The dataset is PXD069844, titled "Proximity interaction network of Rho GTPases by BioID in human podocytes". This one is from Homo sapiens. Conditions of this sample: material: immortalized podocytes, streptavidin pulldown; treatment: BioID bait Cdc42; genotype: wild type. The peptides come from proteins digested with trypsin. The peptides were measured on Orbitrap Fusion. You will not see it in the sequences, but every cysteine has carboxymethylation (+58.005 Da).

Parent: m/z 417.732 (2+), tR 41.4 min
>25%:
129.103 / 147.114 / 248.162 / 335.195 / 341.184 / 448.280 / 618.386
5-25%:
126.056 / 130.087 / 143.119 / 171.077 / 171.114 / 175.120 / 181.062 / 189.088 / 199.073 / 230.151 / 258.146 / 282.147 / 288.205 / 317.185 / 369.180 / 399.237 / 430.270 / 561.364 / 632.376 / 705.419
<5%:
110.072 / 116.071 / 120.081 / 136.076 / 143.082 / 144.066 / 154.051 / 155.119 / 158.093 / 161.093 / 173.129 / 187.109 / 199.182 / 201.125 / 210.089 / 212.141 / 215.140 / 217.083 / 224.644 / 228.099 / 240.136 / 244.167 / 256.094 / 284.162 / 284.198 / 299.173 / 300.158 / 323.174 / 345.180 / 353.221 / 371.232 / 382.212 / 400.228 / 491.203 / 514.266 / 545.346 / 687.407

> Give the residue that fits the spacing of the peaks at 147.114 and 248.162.
The residue matching the gap of 101.048 is threonine (T), residue mass 101.048.

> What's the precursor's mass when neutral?
833.449 Da, from (m/z − 1.00728) × 2.

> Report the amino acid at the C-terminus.
Lysine, i.e. K.

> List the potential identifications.
ESGLISTK (99%)

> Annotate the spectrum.
- 335.195: y3+
- 448.280: y4+
- 147.114: y1+
- 248.162: y2+
- 618.386: y6+
- 129.103: y1-H2O+
- 143.119: GL-CO internal
- 130.087: y1-NH3+
- 189.088: a2+
- 199.073: b2-H2O+
- 369.180: b4-H2O+
- 561.364: y5+
- 230.151: y2-H2O+
- 705.419: y7+
- 258.146: SGL internal
- 430.270: y4-H2O+
- 317.185: y3-H2O+
- 171.114: GL internal
- 201.125: IS internal
- 217.083: b2+
- 240.136: SGL-H2O internal
- 173.129: IS-CO internal
- 284.198: GLI internal
- 256.094: b3-H2O+
- 687.407: y7-H2O+
- 224.644: y4++
- 371.232: SGLI internal

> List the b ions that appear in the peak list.
b2.